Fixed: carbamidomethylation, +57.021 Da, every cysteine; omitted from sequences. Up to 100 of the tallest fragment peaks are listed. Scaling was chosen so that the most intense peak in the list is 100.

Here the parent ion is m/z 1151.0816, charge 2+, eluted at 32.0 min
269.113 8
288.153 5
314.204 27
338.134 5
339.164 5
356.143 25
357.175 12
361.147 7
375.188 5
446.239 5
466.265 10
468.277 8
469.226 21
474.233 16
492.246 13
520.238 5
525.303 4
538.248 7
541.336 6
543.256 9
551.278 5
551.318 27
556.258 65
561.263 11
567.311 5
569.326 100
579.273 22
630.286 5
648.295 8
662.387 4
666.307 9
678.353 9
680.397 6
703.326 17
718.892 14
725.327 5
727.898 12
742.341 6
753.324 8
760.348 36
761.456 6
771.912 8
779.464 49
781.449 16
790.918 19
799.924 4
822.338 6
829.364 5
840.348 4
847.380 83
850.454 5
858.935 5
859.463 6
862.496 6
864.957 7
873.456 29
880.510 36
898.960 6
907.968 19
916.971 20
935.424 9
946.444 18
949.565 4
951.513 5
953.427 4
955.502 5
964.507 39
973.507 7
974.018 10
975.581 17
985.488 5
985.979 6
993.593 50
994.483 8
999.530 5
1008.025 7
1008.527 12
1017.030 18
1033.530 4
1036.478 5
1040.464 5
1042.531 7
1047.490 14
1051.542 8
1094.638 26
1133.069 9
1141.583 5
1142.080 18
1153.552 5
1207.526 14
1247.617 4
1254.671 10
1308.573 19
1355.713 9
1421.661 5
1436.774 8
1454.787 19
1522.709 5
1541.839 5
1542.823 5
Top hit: LVTPTPGLTLTCTVSGFSLSSY (prob. 75%); else LVTPTGPLTLTCTVSGFSLSSY (prob. 20%)
Two adjacent residues could be the other way round.
Peak assignments, taking the likeliest candidate: y(8) (847.380) | y(5) (556.258) | b(10) (993.593) | b(8) (779.464) | y(7) (760.348) | b(9) (880.510) | b(3) (314.204) | b(11) (1094.638) | y(3) (356.143) | y(4) (469.226) | b(14) (1454.787) | y(12) (1308.573) | y(9) (946.444) | parent-H2O++ (1142.080) | b(10)-H2O (975.581) | y(6) (703.326) | y(11) (1207.526) | y(10) (1047.490) | b(12) (1254.671) | internal PTPGL (466.265) | b(13) (1355.713) | b(14)-H2O (1436.774) | y(2) (269.113) | y(5)-H2O (538.248) | b(8)-H2O (761.456) | y(7)-H2O (742.341) | b(9)-H2O (862.496) | y(3)-H2O (338.134) | internal TVS (288.153) | internal PTPGLT (567.311) | y(8)-H2O (829.364) | y(14) (1522.709) | internal SLSS (375.188) | y(13) (1421.661)

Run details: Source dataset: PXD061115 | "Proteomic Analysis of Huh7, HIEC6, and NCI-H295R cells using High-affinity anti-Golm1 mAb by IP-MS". Species sampled: Homo sapiens. Immunoprecipitation coupled to mass spectrometry was used to find proteins interacting with Golm1 (GP73). A high-affinity anti-Golm1 monoclonal antibody or control IgG was used to pull down proteins from human cell line lysates, and proteins enriched in or exclusive to the Golm1 pull-down were considered putative partners. Recorded for this sample: strain: NCI-H295R; treatment: control IgG pull-down; extract: immunoprecipitation. Protein digestion was performed with trypsin. Instrument | Bruker Daltonics timsTOF series.